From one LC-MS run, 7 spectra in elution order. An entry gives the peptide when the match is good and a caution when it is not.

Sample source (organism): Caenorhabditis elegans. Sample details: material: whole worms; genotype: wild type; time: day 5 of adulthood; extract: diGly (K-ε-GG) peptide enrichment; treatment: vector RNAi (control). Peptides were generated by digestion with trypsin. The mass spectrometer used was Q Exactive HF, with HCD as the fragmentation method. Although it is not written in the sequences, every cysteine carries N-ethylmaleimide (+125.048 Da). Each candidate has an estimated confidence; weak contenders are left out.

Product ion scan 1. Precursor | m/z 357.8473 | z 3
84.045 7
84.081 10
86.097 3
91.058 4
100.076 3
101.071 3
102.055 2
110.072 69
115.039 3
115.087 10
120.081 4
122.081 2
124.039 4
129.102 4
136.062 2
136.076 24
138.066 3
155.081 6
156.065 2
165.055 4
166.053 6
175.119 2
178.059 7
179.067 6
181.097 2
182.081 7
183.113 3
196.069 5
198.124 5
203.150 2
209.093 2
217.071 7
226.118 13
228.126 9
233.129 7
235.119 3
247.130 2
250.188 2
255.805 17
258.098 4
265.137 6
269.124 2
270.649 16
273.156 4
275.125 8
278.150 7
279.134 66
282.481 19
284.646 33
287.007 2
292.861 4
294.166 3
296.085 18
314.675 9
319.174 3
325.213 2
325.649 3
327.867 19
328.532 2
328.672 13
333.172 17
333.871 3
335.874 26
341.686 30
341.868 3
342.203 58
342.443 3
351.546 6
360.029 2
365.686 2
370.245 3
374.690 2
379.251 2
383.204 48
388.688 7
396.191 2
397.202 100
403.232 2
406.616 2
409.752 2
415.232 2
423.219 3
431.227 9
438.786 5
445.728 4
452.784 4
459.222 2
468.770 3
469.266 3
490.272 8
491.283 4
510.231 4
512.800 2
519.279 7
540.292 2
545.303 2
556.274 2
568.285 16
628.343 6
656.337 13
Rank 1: HHRHPQPY
Assignment confidence: 98%
Could also be: -
Labelled peaks: imm. Q-NH3 = 84.045 | imm. Q = 101.071 | imm. H = 110.072 | imm. Y = 136.076 | b(2)++ = 138.066 | y(1) = 182.081 | a(2) = 247.130 | b(2) = 275.125 | y(2) = 279.134 | b(4)++ = 284.646 | b(5)++ = 333.172 | b(6)-NH3++ = 388.688 | b(6)++ = 397.202 | a(3) = 403.232 | b(3) = 431.227 | b(7)++ = 445.728 | y(7)-NH3++ = 459.222 | int. RHPQ = 519.279 | a(4) = 540.292 | b(4) = 568.285

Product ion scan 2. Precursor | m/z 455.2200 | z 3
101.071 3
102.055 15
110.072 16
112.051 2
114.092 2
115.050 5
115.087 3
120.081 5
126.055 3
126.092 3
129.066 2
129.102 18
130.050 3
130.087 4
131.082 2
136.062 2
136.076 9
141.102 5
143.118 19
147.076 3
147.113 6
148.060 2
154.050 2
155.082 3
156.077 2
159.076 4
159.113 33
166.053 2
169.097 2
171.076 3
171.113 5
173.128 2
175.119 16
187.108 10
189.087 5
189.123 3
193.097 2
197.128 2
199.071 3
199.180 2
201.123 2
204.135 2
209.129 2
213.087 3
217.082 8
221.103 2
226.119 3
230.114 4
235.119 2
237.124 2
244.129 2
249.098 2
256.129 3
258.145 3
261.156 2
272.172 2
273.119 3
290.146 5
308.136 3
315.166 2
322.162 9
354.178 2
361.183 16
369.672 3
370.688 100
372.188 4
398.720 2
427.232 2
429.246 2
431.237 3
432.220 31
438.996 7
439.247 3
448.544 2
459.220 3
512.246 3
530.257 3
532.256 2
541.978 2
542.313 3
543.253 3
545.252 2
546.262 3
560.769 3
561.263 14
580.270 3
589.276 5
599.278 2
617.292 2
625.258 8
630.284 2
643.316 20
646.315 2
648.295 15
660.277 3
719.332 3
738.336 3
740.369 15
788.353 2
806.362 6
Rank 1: SVK(gg)ESASEAADR
Assignment confidence: 99%
Could also be: -
Labelled peaks: imm. E = 102.055 | a(2) = 159.113 | b(2)-H2O = 169.097 | y(1) = 175.119 | b(2) = 187.108 | y(2)-NH3 = 273.119 | y(2) = 290.146 | y(3) = 361.183 | b(3) = 429.246 | y(4) = 432.220 | int. K(gg)ES = 459.220 | int. K(gg)ESA = 530.257 | y(5)-H2O = 543.253 | y(5) = 561.263 | y(10)-H2O++ = 580.270 | y(10)++ = 589.276 | y(6)-H2O = 630.284 | y(6) = 648.295 | y(7) = 719.332 | y(8)-H2O = 788.353 | y(8) = 806.362

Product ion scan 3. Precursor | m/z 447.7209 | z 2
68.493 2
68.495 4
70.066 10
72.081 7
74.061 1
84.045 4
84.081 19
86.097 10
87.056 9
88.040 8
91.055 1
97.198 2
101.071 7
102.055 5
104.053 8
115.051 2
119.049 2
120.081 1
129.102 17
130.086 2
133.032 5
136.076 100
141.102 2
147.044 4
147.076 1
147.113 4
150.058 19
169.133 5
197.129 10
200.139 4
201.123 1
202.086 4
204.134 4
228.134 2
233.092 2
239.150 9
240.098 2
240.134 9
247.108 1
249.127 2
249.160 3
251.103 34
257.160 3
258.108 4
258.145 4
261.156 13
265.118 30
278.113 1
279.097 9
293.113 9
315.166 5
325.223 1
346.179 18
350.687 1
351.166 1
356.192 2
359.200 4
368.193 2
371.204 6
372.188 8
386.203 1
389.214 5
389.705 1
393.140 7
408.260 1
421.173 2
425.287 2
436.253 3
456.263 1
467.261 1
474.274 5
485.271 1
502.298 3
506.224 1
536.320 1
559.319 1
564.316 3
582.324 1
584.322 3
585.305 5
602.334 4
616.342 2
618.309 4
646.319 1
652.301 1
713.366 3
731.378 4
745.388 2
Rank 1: YEQKPVM
Assignment confidence: 90%
Could also be: -
Labelled peaks: imm. P = 70.066 | imm. V = 72.081 | imm. E-H2O = 84.045 | imm. K-NH3 = 84.081 | imm. Q = 101.071 | imm. E = 102.055 | imm. M = 104.053 | imm. Y = 136.076 | y(1) = 150.058 | int. PV-CO = 169.133 | int. PV = 197.129 | int. EQ-H2O = 240.098 | y(2) = 249.127 | int. QK = 257.160 | int. EQ = 258.108 | a(2) = 265.118 | b(2) = 293.113 | int. KPV = 325.223 | y(3) = 346.179 | int. EQK-H2O = 368.193 | int. EQK = 386.203 | b(3) = 421.173 | y(4)-H2O = 456.263 | y(4) = 474.274 | y(5)-NH3 = 585.305 | y(5) = 602.334 | b(5) = 646.319 | y(6)-H2O = 713.366 | y(6) = 731.378 | b(6) = 745.388

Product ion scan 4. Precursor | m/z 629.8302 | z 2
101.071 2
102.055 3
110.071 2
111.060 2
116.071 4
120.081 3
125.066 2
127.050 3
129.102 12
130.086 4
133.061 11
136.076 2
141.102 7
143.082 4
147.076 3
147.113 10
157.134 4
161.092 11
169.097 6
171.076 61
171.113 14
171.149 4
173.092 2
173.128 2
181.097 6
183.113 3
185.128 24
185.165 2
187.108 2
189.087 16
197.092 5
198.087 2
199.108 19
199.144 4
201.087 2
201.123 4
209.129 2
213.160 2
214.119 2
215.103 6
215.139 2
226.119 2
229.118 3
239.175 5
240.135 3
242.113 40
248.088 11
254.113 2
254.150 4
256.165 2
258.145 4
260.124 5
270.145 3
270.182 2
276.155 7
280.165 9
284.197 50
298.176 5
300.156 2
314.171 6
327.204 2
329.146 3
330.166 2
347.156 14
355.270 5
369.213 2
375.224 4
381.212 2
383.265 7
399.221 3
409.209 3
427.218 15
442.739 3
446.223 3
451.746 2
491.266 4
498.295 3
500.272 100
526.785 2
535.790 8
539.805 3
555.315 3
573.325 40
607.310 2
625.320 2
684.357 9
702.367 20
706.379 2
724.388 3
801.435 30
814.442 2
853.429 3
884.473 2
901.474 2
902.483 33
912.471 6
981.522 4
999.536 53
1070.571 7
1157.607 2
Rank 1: TSAPTVEPTVEK
Assignment confidence: 99%
Could also be: -
Labelled peaks: imm. E = 102.055 | y(1)-H2O = 129.102 | y(1)-NH3 = 130.086 | int. AP-CO = 141.102 | y(1) = 147.113 | a(2) = 161.092 | int. AP = 169.097 | b(2)-H2O = 171.076 | int. PT-CO = 171.113 | int. TV-CO = 173.128 | int. PT-H2O = 181.097 | int. TV-H2O = 183.113 | b(2) = 189.087 | int. PT = 199.108 | int. TV = 201.123 | int. VE = 229.118 | b(3)-H2O = 242.113 | y(2)-H2O = 258.145 | b(3) = 260.124 | int. APT = 270.145 | y(2) = 276.155 | int. PTV-H2O = 280.165 | int. PTV = 298.176 | int. TVE = 330.166 | int. APTV = 369.213 | y(3) = 375.224 | int. PTVE = 427.218 | y(8)-H2O++ = 442.739 | y(8)++ = 451.746 | y(9)-H2O++ = 491.266 | y(9)++ = 500.272 | y(10)-H2O++ = 526.785 | y(10)++ = 535.790 | y(5)-H2O = 555.315 | y(5) = 573.325 | int. PTVEPT = 625.320 | y(6)-H2O = 684.357 | y(6) = 702.367 | y(7) = 801.435 | y(8)-H2O = 884.473 | y(8) = 902.483 | y(9)-H2O = 981.522 | y(9) = 999.536 | y(10) = 1070.571 | y(11) = 1157.607

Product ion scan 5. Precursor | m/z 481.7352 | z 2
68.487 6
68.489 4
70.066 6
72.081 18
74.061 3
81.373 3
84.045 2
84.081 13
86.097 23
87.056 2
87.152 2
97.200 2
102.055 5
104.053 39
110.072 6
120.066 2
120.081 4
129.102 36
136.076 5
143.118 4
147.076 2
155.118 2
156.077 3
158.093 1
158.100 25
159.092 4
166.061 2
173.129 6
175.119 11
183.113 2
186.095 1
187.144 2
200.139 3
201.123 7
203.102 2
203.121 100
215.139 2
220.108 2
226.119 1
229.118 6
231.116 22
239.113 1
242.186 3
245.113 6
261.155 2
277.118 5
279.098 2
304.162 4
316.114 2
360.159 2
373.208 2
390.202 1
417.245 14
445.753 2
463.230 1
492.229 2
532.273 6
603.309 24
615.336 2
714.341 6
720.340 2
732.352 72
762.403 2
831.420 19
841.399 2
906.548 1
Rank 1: MVEADLER
Assignment confidence: 99%
Could also be: -
Labelled peaks: imm. V = 72.081 | imm. E-H2O = 84.045 | imm. L/I = 86.097 | imm. E = 102.055 | imm. M = 104.053 | y(1)-NH3 = 158.093 | y(1) = 175.119 | int. VE-CO = 201.123 | a(2) = 203.121 | int. VE = 229.118 | b(2) = 231.116 | y(2) = 304.162 | int. EAD = 316.114 | b(3) = 360.159 | y(3) = 417.245 | y(4) = 532.273 | y(5) = 603.309 | y(6)-H2O = 714.341 | y(6) = 732.352 | y(7) = 831.420

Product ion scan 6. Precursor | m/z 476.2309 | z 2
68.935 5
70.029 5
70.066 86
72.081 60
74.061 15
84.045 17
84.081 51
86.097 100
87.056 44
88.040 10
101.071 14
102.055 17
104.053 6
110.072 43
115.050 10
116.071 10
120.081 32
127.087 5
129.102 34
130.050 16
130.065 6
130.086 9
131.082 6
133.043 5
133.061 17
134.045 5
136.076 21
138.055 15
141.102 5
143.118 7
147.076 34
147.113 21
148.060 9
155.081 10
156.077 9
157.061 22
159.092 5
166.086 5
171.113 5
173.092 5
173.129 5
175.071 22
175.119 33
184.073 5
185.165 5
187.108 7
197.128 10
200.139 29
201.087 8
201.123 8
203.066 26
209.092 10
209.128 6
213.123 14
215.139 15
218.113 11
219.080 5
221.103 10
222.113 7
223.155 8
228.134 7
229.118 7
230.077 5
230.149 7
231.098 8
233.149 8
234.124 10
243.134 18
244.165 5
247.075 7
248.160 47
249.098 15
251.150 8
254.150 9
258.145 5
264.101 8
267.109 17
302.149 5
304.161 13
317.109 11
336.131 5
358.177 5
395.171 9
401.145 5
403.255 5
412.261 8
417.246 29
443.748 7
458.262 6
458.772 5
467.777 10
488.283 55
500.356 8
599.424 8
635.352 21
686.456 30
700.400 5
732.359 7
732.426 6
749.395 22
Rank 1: SDNFAIER
Assignment confidence: 99%
Could also be: -
Labelled peaks: imm. E-H2O = 84.045 | imm. L/I = 86.097 | imm. N = 87.056 | imm. D = 88.040 | imm. E = 102.055 | imm. F = 120.081 | a(2) = 175.071 | y(1) = 175.119 | b(2) = 203.066 | y(2) = 304.161 | b(3) = 317.109 | y(3) = 417.246 | y(4) = 488.283 | y(5) = 635.352 | y(6) = 749.395

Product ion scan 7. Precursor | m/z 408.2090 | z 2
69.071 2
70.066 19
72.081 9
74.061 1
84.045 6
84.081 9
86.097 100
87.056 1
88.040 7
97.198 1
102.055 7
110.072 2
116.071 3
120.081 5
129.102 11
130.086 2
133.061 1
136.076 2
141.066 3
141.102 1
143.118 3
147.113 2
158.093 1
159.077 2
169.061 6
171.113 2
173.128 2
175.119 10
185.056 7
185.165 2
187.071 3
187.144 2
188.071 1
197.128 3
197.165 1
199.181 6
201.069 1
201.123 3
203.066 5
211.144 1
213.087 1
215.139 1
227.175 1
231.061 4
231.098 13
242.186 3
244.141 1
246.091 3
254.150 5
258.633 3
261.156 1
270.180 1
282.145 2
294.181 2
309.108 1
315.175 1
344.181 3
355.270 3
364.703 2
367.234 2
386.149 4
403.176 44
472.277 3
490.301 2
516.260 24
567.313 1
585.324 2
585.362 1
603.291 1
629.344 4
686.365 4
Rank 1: DDLKLPD
Assignment confidence: 50%
Could also be: none of these (confidence 50%)
Labelled peaks: imm. P = 70.066 | imm. K-NH3 = 84.081 | imm. L/I = 86.097 | a(1) = 88.040 | a(2) = 203.066 | int. LP = 211.144 | y(2)-H2O = 213.087 | b(2) = 231.061 | y(2) = 231.098 | int. LK = 242.186 | y(3) = 344.181 | int. LKL = 355.270 | y(4) = 472.277 | b(5)-H2O = 567.313 | b(5) = 585.324 | y(5) = 585.362